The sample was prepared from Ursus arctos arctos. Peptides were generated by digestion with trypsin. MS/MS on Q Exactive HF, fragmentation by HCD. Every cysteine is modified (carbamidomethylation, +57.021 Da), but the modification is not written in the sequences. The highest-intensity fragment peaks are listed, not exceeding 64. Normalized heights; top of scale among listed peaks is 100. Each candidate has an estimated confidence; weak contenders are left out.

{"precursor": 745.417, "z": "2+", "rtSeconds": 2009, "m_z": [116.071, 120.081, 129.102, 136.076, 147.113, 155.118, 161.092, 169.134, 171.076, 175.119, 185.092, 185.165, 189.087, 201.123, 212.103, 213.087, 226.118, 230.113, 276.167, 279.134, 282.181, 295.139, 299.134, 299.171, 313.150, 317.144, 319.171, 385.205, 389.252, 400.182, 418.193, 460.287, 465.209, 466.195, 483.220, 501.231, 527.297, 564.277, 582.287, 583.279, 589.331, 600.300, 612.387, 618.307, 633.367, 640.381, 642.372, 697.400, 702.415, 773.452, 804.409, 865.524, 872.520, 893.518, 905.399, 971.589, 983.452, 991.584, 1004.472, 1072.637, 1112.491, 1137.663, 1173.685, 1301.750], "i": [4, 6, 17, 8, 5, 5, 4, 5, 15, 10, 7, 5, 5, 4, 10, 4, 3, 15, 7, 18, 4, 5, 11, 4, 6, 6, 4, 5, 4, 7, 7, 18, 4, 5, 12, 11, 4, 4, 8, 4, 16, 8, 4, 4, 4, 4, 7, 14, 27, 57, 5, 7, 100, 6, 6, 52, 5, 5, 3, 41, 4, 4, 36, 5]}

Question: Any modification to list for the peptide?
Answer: No, there is none to report.

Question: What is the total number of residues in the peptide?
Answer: Peptide length = 14 residues.

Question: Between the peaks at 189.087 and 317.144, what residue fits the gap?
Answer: Between the peaks lies a gap of 128.057, matching glutamine (Q), for which the residue mass is 128.059.

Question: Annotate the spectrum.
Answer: 175.119 y(1) +R, 276.167 y(2) +T, 389.252 y(3) +L, 460.287 y(4) +A, 589.331 y(5) +E, 702.415 y(6) +L, 773.452 y(7) +A, 872.520 y(8) +V, 971.589 y(9) +V, 1072.637 y(10) +T, 1173.685 y(11) +T, 1301.750 y(12) +Q, 189.087 b(2) +ST, 317.144 b(3) +Q, 418.193 b(4) +T, 618.307 b(6) +TV, 642.372 y(12)-H2O(2+), 171.076 b(2)-H2O, 299.134 b(3)-H2O, 400.182 b(4)-H2O, 501.231 b(5)-H2O, 600.300 b(6)-H2O, 161.092 a(2), 201.123 TV internal, 212.103 TQ-H2O internal, 230.113 TQ internal

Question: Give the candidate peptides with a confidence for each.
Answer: STQTTVVALEALTR
Reliability: confident, 99%
Close rivals: none in contention

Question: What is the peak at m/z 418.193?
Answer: Assignment for m/z 418.193: b(4), i.e. the first 4 residues (STQT), charge 1+.

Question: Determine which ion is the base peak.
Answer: Peak m/z 872.520 -> y(8): the last 8 residues (VALEALTR), charge 1+.